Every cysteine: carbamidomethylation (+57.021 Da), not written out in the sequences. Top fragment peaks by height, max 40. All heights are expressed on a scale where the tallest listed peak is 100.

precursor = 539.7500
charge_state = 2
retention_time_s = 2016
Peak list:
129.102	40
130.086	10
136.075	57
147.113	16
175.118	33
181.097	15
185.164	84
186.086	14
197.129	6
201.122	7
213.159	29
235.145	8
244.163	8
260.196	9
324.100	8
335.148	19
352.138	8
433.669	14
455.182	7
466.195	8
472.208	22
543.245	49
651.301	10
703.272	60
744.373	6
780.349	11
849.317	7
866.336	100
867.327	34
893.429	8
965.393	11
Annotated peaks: 136.075 is imm. Y, 175.118 is y(1), 185.164 is a(2), 213.159 is b(2), 324.100 is internal YC, 335.148 is y(2), 352.138 is y(5)(2+), 433.669 is y(6)(2+), 455.182 is y(3)-NH3, 472.208 is y(3), 543.245 is y(4), 703.272 is y(5), 849.317 is y(6)-NH3, 866.336 is y(6), 965.393 is y(7)
Interpretation: LVYCAHCR, 99%
Elemental formula: C45H71N15O12S2; Calculated monoisotopic mass: 1077.4848 Da; Matched intensity: 71%; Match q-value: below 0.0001; From protein: Glypican-1 (Gpc1, P35053); Residues: 253-260; Taxon: Rattus norvegicus; Measured neutral mass: 1077.485 Da; Residues whose order the peaks leave open: none

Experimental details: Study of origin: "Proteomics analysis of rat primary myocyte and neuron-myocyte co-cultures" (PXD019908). Source organism: Rattus norvegicus. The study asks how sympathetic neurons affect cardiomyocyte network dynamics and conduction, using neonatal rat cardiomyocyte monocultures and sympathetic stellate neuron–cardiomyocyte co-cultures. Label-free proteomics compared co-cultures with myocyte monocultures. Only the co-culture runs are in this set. Protein cleavage by trypsin. The instrument was Q Exactive.